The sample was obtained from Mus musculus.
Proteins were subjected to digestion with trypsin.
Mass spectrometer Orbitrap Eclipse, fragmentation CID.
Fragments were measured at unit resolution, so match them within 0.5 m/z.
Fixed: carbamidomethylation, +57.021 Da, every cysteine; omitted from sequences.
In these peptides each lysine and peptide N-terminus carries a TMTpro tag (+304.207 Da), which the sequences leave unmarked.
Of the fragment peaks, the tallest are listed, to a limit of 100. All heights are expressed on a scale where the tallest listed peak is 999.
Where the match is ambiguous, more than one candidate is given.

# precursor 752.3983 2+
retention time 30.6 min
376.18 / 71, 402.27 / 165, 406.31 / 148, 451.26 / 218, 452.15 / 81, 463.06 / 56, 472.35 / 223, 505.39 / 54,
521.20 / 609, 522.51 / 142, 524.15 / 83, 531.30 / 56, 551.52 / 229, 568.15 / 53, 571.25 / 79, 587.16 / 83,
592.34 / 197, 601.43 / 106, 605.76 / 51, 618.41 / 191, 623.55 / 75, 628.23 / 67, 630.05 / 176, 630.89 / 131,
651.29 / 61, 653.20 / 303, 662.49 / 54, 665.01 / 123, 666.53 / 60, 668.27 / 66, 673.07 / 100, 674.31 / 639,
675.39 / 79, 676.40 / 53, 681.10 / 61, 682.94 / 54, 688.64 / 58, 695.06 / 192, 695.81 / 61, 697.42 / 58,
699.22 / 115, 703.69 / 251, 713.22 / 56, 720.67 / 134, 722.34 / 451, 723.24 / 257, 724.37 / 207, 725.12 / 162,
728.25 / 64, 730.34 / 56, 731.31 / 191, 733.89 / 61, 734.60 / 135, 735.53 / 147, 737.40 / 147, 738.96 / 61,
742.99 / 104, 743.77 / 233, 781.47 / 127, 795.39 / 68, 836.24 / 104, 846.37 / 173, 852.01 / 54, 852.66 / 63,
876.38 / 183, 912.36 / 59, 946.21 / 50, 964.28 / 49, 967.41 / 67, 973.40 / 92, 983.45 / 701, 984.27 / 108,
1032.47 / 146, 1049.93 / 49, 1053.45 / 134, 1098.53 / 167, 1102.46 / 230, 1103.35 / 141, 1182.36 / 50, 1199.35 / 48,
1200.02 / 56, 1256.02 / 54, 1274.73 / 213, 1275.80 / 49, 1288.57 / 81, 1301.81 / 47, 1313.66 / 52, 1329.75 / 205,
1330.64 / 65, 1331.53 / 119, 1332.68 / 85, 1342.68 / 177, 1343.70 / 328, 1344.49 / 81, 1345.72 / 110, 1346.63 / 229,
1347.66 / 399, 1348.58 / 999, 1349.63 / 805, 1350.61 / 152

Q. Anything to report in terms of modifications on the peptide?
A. Nope.

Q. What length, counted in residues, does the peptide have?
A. 10 residues in total.

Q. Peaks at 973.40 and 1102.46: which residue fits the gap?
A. The gap comes to 129.06. The residue that fits is glutamate (E), residue mass 129.04.

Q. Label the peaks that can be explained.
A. y3 (402.27), y4 (531.30), y5 (668.27), y6 (781.47), y7 (912.36), y8 (983.45), y9 (1098.53), b1 (406.31), b2 (521.20), b3 (592.34), b5 (836.24), b6 (973.40), b7 (1102.46), b8 2+ (601.43), b9 (1329.75), y5-NH3 (651.29), y8 M+1 (984.27), b7 M+1 (1103.35), b9 M+1 (1330.64)

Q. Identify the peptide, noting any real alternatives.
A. TDAMIHEVQR (prob. 0.99)

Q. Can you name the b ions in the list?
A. b1, b2, b3, b5, b6, b7, b8 and b9.

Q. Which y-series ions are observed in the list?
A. y3, y4, y5, y6, y7, y8 and y9.

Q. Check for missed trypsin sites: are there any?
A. No site was missed.

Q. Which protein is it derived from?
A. Cytochrome P450 2C37 (Cyp2c37, P56654), residues 348 to 357; number of other genes with the same peptide: 4.